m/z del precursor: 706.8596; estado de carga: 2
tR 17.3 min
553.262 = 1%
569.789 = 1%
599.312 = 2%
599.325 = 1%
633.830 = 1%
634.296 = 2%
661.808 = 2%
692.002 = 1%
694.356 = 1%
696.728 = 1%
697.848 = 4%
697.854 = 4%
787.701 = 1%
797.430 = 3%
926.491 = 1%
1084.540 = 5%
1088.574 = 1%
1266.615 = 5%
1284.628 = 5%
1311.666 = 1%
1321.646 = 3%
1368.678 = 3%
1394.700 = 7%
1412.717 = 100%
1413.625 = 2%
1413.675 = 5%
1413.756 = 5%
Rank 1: TNISAEHREVEK
Confidence: highly likely, 90%
Lower-ranked matches: -
PTMs: none
Calculated mass: 1411.7056 Da
Backbone bonds with an ion: 5 of 11
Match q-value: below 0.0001
Observed mass: 1411.705 Da
Order not shown by the fragments: S4-E6, H7-E11
Interpreted peaks:
553.262 = 1% (?)
569.789 = 1% (?)
599.312 = 2% (y10²⁺)
599.325 = 1% (?)
633.830 = 1% (?)
634.296 = 2% (?)
661.808 = 2% (?)
692.002 = 1% (?)
694.356 = 1% (?)
696.728 = 1% (?)
697.848 = 4% (?)
697.854 = 4% (precursor-H2O²⁺)
787.701 = 1% (?)
797.430 = 3% (y6)
926.491 = 1% (?)
1084.540 = 5% (y9)
1088.574 = 1% (?)
1266.615 = 5% (b11)
1284.628 = 5% (?)
1311.666 = 1% (y11)
1321.646 = 3% (?)
1368.678 = 3% (?)
1394.700 = 7% (?)
1412.717 = 100% (precursor)
1413.625 = 2% (?)
1413.675 = 5% (?)
1413.756 = 5% (?)

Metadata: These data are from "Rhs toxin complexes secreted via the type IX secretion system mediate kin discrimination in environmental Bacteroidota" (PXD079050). The sample comes from Chryseobacterium nematophagum. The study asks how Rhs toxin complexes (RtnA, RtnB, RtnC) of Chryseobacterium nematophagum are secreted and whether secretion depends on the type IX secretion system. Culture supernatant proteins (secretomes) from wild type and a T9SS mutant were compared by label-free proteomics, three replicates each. Recorded for this sample: material: culture supernatant (secreted proteins); genotype: wild type; time: overnight culture; extract: TCA precipitation. Cleaved with trypsin. The mass spectrometer was timsTOF HT.